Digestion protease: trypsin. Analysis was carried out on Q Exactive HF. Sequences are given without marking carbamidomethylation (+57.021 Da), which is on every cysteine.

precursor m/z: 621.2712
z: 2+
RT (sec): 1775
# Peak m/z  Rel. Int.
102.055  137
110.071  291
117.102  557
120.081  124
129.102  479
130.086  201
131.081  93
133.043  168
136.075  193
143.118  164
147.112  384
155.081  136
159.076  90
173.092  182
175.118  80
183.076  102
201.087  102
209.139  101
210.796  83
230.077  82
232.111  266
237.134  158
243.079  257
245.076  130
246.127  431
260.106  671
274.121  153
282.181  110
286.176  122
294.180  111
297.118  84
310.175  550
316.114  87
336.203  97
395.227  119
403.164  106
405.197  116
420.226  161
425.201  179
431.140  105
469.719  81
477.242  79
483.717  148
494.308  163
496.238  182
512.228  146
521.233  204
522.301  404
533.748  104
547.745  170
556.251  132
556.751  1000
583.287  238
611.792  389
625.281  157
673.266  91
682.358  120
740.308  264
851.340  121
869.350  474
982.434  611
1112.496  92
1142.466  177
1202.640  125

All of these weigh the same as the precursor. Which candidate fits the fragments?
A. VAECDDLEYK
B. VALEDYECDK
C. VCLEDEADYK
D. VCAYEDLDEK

VCLEDEADYK, listed as C.

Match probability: 99%
Assigned peaks: 147.112: y1; 310.175: y2; 425.201: y3; 496.238: y4; 625.281: y5; 740.308: y6; 869.350: y7; 982.434: y8; 1142.466: y9; 260.106: b2; 129.102: y1-H2O; 130.086: y1-NH3; 851.340: y7-H2O; 232.111: a2; 316.114: internal DEA; 403.164: internal CLE; 431.140: internal DEAD; 102.055: immonium E; 133.043: immonium C(cam); 136.075: immonium Y